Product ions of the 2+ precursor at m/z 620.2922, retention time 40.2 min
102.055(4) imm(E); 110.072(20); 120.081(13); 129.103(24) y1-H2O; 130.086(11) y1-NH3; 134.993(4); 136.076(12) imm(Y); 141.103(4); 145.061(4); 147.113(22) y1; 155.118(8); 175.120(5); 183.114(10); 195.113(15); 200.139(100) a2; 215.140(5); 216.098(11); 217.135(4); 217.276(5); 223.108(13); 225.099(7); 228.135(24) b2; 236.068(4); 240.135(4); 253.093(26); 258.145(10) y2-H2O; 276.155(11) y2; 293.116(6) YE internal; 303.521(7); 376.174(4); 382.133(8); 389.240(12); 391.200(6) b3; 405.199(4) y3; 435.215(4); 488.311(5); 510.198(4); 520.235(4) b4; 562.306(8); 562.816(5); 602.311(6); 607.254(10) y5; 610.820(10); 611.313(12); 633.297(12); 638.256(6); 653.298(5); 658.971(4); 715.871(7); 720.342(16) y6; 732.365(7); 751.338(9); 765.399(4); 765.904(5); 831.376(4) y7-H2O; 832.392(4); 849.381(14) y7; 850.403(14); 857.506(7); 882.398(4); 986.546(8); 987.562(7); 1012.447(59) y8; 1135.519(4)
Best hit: NIYELSDEEK
Match confidence: 99%
Modifications: none
Formula: C53H82N12O22
Precursor error: +2.6 ppm
Explained intensity: 49%
Stretches of unproven order: N1-I2, S6-D7

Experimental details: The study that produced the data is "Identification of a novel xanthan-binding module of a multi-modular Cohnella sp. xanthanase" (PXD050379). Source organism: Cohnella sp. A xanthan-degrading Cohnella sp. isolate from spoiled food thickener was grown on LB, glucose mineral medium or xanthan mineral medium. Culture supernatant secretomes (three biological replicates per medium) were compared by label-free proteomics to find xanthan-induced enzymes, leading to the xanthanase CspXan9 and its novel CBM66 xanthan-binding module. The sample: strain: 56 VKM B-36720; genome: JAZDQE000000000; material: culture supernatant (secretome); extract: in-gel tryptic digest. Proteins were digested with trypsin. Data were collected with HCD fragmentation on Q Exactive HF.